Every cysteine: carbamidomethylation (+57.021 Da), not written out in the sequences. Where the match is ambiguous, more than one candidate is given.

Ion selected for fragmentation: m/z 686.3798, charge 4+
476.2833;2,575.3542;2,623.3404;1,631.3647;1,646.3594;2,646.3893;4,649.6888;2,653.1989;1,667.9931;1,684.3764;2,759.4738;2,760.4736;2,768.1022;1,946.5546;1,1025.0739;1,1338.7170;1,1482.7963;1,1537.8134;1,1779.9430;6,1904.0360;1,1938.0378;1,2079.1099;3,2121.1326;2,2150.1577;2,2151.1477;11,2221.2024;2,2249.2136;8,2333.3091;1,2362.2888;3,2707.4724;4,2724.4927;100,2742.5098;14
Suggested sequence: FSISTDYSLKNILPELGIKEIFSK
Estimated confidence: 0.60
Other possibilities: n/a
Peak identities: y5 (623.3404), b13 (1482.7963), b20 (2249.2136), b21 (2362.2888), y4-H2O (476.2833), a20 (2221.2024), precursor (2742.5098)

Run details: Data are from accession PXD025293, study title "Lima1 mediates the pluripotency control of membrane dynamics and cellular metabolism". Sample species: Mus musculus. Experimental condition: treatment: proximity-dependent biotinylation of Lima1 interactors; extract: anti-biotin antibody enrichment of biotinylated peptides. The sample was digested using trypsin. Measurements were performed with timsTOF Pro as the instrument. Note that fragments of known charge are reported as if singly charged.